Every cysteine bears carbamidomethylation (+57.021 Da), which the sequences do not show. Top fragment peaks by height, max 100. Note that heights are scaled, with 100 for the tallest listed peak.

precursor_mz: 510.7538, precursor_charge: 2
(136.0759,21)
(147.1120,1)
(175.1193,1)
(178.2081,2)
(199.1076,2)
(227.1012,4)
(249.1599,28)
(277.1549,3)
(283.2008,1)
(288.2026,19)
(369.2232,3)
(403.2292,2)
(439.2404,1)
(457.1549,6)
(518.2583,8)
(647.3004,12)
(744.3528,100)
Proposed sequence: YLPEDDLR
Estimated confidence: 99%
Also possible: none found
Elemental formula: C45H69N11O16
Monoisotopic mass: 1019.4924 Da
Precursor error: +0.7 ppm
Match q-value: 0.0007
Neutral mass: 1019.493 Da
Marked peaks:
| m/z | ion |
|---|---|
| 175.1193 | y1 |
| 288.2026 | y2 |
| 403.2292 | y3 |
| 518.2583 | y4 |
| 647.3004 | y5 |
| 744.3528 | y6 |
| 277.1549 | b2 |
| 249.1599 | a2 |
| 199.1076 | int. PE-CO |
| 227.1012 | int. PE |
| 457.1549 | int. PEDD |
| 136.0759 | Imm-Y |

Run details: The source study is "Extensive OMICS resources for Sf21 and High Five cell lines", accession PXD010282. Organisms in this study: Spodoptera frugiperda and Trichoplusia ni. Sample details: strain: High Five; material: cells; extract: tryptic peptides, high pH reversed-phase prefractionated; method: MaxQuant Andromeda peak list, HCD FTMS. Enzyme used for proteolysis: trypsin. Fragments with a clear isotope pattern were recalculated as singly charged ions.